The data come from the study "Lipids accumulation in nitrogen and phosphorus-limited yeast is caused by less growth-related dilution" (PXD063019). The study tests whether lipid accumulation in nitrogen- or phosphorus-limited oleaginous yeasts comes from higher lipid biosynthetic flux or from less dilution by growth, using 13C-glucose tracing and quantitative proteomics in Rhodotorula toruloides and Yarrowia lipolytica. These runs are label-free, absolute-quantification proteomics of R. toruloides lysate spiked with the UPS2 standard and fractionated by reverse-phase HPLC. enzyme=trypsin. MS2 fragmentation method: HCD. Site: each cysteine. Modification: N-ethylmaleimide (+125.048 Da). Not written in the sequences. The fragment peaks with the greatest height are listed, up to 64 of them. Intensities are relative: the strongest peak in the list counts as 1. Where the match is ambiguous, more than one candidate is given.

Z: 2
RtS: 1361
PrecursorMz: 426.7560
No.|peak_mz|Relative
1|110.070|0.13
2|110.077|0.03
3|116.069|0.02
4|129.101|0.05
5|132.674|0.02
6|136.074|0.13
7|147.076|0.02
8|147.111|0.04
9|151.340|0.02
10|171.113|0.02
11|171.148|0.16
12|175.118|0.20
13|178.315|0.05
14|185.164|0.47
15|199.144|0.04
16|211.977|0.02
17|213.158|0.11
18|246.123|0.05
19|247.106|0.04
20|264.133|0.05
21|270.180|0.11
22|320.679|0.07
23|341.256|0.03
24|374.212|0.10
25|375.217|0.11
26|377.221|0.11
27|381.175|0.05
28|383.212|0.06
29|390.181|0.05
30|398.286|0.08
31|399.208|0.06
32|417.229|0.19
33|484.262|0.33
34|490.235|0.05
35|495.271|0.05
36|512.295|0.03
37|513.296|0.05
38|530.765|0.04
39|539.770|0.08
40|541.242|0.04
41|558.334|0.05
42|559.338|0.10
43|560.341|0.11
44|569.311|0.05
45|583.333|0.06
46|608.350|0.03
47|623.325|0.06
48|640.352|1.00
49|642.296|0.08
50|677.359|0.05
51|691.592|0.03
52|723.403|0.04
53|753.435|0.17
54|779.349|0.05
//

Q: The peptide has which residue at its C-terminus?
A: It is arginine (R).

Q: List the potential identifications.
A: VLGVTAHR, probability 0.99

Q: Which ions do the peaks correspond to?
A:
y1	175.12
y3	383.21
y4	484.26
y5	583.33
y6	640.35
y6++	320.68
y7	753.44
y7++	377.22
b2	213.16
b3	270.18
y6-NH3	623.33
a2	185.16
int. LG	171.11
immonium H	110.07

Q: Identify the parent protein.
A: RNA binding protein (Rt10032_c05g2278, A0A511KD10, Rhodotorula toruloides), residues 86 to 93 (other genes whose proteins hold it: 2).

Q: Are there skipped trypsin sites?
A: None were missed.

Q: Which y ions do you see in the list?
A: y1, y3, y4, y5, y6 and y7.

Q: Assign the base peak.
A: m/z 640.352 is y6: the last 6 residues (GVTAHR), charge 1+.